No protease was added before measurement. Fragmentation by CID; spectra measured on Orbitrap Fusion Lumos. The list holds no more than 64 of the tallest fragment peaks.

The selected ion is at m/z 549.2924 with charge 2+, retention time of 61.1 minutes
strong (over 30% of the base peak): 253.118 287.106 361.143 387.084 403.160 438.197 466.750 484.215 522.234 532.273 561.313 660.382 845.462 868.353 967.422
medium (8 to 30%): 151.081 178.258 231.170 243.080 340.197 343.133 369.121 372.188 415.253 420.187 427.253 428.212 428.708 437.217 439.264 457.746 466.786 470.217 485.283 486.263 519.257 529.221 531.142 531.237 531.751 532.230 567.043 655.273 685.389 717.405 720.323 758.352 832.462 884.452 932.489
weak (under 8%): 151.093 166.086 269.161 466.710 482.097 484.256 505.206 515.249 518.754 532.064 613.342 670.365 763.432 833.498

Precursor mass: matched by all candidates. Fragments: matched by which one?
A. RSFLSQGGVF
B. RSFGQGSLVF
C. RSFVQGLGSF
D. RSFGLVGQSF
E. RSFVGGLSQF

D fits best. Matched b and y ions by option: 3 for A, 3 for B, 5 for C, 9 for D and 4 for E.

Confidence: 98%
Assigned peaks: [(166.086, "y1"), (253.118, "y2"), (438.197, "y4"), (561.313, "b5"), (660.382, "b6"), (717.405, "b7"), (845.462, "b8"), (932.489, "b9"), (466.750, "b9++"), (420.187, "y4-H2O"), (519.257, "y5-H2O"), (457.746, "b9-H2O++"), (372.188, "internal-VGQS")]